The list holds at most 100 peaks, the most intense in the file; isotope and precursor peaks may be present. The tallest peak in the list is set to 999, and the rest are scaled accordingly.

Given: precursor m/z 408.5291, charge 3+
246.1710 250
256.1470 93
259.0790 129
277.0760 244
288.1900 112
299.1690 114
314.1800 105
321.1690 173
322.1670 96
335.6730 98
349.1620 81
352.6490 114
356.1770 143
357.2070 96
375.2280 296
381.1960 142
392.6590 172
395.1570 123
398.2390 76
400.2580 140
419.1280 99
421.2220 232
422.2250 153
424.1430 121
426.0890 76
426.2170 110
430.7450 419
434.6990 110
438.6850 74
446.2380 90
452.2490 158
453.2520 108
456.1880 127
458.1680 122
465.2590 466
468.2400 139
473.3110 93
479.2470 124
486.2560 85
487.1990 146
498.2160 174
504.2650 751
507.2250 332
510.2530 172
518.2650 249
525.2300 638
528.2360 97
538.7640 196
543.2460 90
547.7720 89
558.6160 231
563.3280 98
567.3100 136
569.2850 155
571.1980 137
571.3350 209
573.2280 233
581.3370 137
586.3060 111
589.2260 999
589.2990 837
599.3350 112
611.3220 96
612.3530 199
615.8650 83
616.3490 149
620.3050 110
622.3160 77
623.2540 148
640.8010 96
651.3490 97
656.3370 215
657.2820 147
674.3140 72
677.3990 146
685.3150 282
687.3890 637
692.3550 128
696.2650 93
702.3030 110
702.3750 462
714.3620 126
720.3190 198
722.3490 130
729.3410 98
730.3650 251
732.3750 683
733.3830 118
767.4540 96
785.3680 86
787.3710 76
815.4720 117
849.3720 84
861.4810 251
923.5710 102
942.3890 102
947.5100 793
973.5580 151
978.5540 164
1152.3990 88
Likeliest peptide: EM(+15.99)SKDLEEVK (confident)
Precursor error: -7.9 ppm
Explained intensity: 31%
Backbone bonds with an ion: 6 of 9
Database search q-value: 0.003
Observed mass: 1222.565 Da
Order not fixed by the main ion series: D5-L6, E8-K10
Fragment annotation: b2-H2O (259.0790) | y3-H2O (357.2070) | y3 (375.2280) | y7²⁺ (430.7450) | y8-H2O²⁺ (465.2590) | y4-H2O (486.2560) | y4 (504.2650) | y9-H2O²⁺ (538.7640) | b5-CH4SO (543.2460) | y9²⁺ (547.7720) | b5-H2O (589.2260) | y5-H2O (599.3350) | b6-H2O (702.3030) | y6-H2O (714.3620) | b6 (720.3190) | y6 (732.3750) | y6 isotope (733.3830) | b7-CH4SO (785.3680) | b7 (849.3720) | y8 (947.5100)

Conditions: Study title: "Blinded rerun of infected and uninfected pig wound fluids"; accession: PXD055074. The sample was taken from Sus scrofa domesticus. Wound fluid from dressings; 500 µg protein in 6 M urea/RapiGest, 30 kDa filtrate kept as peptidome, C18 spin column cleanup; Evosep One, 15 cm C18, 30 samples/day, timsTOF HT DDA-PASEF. Sample details: material: wound fluid from dressing; time: 24 hours post infection (day 1); extract: endogenous peptides (30 kDa filtrate). The proteins were cleaved with trypsin. MS instrument: timsTOF HT.